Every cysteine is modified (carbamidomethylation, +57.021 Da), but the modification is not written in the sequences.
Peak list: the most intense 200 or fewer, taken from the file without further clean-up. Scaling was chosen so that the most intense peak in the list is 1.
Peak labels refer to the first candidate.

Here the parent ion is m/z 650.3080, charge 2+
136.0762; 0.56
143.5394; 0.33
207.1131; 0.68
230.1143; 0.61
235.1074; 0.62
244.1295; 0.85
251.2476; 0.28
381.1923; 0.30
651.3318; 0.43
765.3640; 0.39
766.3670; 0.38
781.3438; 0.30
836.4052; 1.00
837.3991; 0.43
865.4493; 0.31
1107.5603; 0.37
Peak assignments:
* 244.1295 = y2
* 381.1923 = y3
* 765.3640 = y7
* 836.4052 = y8
* 235.1074 = b2
* 207.1131 = a2
* 230.1143 = int. TQ
* 136.0762 = Y immonium
* 766.3670 = y7 iso1
Proposed peptides:
#1 YATQANNGVHPQ (strong, 90%)
Formula: C55H82N18O19; Calculated monoisotopic mass: 1298.6004 Da; Precursor mass error: +0.8 ppm; Backbone bonds with an ion: 5 of 11; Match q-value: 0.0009; From protein: Protein RER1 (BV898_17407, A0A9X6RM49); Position in protein: 176-187; Protein's organism: Hypsibius exemplaris; Residues the ladder does not order: Y1-A2, T3-Q4, N6-V9, P11-Q12

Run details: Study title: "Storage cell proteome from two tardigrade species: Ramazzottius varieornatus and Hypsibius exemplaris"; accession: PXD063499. The study covers Ramazzottius varieornatus and Hypsibius exemplaris. The sample: material: storage cells; treatment: starved 48 h. Digestion was done with trypsin. Fragmentation: HCD; instrument: Orbitrap Exploris 480.